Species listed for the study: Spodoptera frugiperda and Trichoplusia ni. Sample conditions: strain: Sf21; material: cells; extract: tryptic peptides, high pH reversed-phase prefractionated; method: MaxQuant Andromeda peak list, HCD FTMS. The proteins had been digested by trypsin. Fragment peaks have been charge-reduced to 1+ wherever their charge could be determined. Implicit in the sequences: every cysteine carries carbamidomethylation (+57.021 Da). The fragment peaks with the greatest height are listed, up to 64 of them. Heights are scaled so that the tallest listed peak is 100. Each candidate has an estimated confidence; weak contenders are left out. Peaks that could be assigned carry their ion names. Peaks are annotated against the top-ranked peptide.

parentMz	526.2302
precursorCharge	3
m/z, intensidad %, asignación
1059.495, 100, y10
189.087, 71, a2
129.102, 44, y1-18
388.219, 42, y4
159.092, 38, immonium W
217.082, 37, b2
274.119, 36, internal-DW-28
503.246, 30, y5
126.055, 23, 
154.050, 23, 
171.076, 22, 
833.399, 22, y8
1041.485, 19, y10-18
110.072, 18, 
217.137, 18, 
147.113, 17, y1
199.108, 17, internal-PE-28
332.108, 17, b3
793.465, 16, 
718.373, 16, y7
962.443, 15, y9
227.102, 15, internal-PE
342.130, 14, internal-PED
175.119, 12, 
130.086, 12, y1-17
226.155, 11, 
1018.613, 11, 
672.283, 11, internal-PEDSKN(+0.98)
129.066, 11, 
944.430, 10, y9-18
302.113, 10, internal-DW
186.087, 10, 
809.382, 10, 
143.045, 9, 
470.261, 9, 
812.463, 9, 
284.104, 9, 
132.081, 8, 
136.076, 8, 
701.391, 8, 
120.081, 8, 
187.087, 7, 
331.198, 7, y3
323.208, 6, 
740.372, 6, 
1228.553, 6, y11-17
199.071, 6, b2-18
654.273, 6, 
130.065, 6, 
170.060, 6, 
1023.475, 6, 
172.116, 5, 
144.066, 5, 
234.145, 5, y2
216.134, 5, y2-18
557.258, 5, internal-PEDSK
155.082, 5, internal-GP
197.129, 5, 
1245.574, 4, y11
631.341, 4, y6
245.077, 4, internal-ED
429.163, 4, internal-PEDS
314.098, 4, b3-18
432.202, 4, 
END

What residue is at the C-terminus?
That is lysine (K).

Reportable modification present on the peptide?
Yes, the peptide has deamidation on N10.

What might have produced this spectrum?
SEDWPEDSKN(+0.98)GPSK
Confidence: 0.99

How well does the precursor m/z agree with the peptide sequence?
Theory gives m/z 526.2302; the error is then -0.1 ppm.

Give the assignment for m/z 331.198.
The m/z 331.198 peak is y3, meaning the last 3 residues (PSK), charge 1+.

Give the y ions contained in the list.
y1, y2, y3, y4, y5, y6, y7, y8, y9, y10 and y11.

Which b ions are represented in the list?
b2 and b3.